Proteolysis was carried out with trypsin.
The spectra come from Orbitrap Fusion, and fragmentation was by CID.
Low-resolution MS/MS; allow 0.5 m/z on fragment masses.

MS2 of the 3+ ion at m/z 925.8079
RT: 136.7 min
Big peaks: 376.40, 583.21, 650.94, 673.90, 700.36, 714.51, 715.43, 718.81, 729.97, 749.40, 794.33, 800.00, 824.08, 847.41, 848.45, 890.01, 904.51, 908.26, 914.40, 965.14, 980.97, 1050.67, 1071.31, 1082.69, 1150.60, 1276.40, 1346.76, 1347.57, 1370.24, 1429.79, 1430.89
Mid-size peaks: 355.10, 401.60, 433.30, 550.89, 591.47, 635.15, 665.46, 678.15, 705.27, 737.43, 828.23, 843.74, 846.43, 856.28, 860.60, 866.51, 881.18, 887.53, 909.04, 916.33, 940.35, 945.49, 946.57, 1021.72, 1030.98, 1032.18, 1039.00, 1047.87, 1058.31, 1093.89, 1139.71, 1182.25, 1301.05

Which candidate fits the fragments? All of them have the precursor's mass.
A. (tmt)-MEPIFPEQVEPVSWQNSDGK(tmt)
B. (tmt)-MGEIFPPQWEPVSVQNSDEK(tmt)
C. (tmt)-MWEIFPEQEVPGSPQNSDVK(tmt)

(tmt)-MEPIFPEQVEPVSWQNSDGK(tmt), listed as A.

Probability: 0.99
Peak labels: 376.40: y1 | 433.30: y2 | 749.40: y5 | 1150.60: y8 | 1346.76: y10 | 673.90: y10++ | 965.14: y15++ | 1039.00: y16++ | 700.36: b4 | 847.41: b5 | 650.94: b9++ | 1429.79: b10 | 715.43: b10++ | 1071.31: b16++ | 848.45: b5 isotope | 1347.57: y10 isotope